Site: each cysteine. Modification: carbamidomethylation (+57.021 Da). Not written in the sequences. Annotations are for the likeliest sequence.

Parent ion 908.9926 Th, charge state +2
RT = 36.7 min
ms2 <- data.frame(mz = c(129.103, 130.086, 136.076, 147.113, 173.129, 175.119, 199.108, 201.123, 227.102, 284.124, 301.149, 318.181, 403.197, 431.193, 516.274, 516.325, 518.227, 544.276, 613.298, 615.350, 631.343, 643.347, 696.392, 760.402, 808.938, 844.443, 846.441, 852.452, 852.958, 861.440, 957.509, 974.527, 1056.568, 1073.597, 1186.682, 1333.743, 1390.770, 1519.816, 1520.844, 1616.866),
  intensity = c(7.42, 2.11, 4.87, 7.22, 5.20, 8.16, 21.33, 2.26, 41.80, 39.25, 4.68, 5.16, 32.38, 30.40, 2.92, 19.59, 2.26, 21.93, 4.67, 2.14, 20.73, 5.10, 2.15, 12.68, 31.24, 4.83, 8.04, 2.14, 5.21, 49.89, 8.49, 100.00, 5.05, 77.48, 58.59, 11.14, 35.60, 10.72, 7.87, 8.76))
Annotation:
147.113 y1 +K
516.325 y4 +RNV
760.402 y6 +ED
861.440 y7 +T
974.527 y8 +L
1073.597 y9 +V
1186.682 y10 +L
1333.743 y11 +F
1390.770 y12 +G
1519.816 y13 +E
1616.866 y14 +P
808.938 y14++
852.452 y15++ +S
201.123 b2 +LS
129.103 y1-H2O
130.086 y1-NH3
957.509 y8-NH3
1056.568 y9-NH3
613.298 b6-H2O
173.129 a2
199.108 internal PE-CO
227.102 internal PE
284.124 internal PEG
318.181 internal GFL
431.193 internal PEGF
544.276 internal PEGFL
643.347 internal PEGFLV
Candidate peptides:
1. LSPEGFLVLTEDRNVK (confidence 0.99)
Mods: none
Mass error: -1.3 ppm
Share of listed intensity explained: 85%
Backbone bonds with an ion: 12 of 15
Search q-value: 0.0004
Source protein: NAD-specific glutamate dehydrogenase (LMXM_15_1010, E9AQA0)
Position in protein: 724-739
Precursor neutral mass: 1815.971 Da
Stretches of unproven order: E11-D12, R13-V15

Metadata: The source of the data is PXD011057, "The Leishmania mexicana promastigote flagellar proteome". The sample originates from Leishmania mexicana MHOM/GT/2001/U1103. Calcium shock and shearing, sucrose gradient centrifugation, 1% octylglucoside soluble/insoluble split; SDS-PAGE lanes cut into eight gel slices, TCEP/iodoacetamide, PNGase F deglycosylation, trypsin digestion, C18 desalting; Ultimate 3000 RSLCnano coupled to Q Exactive Orbitrap. Enzyme: trypsin. Acquisition was done on Q Exactive.